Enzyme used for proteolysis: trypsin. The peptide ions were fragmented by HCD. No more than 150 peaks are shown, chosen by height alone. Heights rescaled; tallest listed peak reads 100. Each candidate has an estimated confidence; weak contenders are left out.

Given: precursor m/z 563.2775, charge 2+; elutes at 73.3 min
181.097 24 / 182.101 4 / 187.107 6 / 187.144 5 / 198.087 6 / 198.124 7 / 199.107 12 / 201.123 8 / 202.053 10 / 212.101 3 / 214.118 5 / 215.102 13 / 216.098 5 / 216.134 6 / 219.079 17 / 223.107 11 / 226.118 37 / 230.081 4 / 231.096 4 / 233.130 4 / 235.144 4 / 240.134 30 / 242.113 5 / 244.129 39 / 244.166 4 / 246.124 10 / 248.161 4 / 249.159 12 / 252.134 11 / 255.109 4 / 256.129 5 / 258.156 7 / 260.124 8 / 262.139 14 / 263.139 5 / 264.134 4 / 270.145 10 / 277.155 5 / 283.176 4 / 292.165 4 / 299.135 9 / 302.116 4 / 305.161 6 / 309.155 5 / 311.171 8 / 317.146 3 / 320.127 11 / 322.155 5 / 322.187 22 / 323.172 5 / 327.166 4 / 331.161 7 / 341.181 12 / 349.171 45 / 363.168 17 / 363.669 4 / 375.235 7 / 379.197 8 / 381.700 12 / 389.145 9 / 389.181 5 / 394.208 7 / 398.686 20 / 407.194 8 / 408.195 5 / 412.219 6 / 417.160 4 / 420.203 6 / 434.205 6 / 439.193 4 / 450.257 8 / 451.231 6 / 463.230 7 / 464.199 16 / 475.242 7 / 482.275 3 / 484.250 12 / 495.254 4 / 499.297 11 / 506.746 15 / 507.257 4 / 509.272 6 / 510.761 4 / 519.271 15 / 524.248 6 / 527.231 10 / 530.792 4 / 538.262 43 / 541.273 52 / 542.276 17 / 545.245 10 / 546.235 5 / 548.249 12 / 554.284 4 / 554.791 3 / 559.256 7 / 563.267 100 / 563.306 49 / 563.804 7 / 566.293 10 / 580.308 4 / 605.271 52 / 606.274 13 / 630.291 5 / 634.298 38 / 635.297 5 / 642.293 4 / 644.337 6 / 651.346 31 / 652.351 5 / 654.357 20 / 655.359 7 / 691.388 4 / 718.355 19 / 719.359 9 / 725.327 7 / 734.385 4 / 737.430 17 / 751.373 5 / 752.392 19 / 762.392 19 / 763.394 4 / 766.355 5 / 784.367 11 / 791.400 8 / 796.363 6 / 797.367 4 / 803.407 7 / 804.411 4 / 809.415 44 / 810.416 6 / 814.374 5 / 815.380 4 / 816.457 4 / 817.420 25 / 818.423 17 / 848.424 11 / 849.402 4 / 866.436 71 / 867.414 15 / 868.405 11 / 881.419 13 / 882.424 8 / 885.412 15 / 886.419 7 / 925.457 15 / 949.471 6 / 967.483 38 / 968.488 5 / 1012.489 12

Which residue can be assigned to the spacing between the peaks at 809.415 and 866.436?
A difference of 57.021 is observed; it matches glycine (G), residue mass 57.021.

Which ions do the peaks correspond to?
322.187  y2 +FR
451.231  y3 +E
538.262  y4 +S
651.346  y5 +L
752.392  y6 +T
809.415  y7 +G
866.436  y8 +G
967.483  y9 +T
484.250  y9 2+
260.124  b3 +SAT
317.146  b4 +G
305.161  y2-NH3
434.205  y3-NH3
734.385  y6-H2O
791.400  y7-H2O
848.424  y8-H2O
849.402  y8-NH3
949.471  y9-H2O
475.242  y9-H2O 2+
510.761  y10-H2O 2+
242.113  b3-H2O
299.135  b4-H2O
198.087  internal TGG-H2O
216.098  internal TGG
652.351  y5 iso1
810.416  y7 iso1
968.488  y9 iso1

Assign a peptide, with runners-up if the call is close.
SATGGTLSEFR [90%]
Likely also present: SGVYLGPEM(+15.99)R [z=2] - b3 244.129, y2 322.155, b4 407.194, y4 548.249, y5 605.271, y6 718.355, y7 881.419